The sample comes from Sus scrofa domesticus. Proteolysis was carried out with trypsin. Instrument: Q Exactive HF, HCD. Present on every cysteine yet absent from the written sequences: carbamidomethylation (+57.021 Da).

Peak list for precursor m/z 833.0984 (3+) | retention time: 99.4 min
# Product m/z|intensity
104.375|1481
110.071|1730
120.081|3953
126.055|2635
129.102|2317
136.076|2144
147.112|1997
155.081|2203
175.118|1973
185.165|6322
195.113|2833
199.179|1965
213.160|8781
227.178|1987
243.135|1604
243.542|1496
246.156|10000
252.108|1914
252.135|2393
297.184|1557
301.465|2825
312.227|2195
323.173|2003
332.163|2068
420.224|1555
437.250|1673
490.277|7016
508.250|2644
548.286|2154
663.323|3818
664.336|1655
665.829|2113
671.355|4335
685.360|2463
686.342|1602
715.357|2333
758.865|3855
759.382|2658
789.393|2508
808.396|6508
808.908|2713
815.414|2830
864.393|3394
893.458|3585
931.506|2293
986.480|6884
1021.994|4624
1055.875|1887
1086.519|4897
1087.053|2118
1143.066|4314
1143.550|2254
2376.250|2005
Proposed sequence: VLLEAGEGLVSVTPTTGSDGRPDAR
Match confidence: high, 99%
Competing matches: none close
Precursor error: -3.5 ppm; Explained intensity: 44%; Bonds covered: 12 of 24; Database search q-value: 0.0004; Observed mass: 2496.273 Da
Assignments:
mz,ion
175.118,y1
185.165,a2
213.160,b2
243.135,internal-LE
246.156,y2
665.829,y13++
671.355,y6
715.357,y14++
758.865,y15++
808.396,y16++
893.458,y18++
986.480,y20++
1021.994,y21++
1086.519,y22++
1143.066,y23++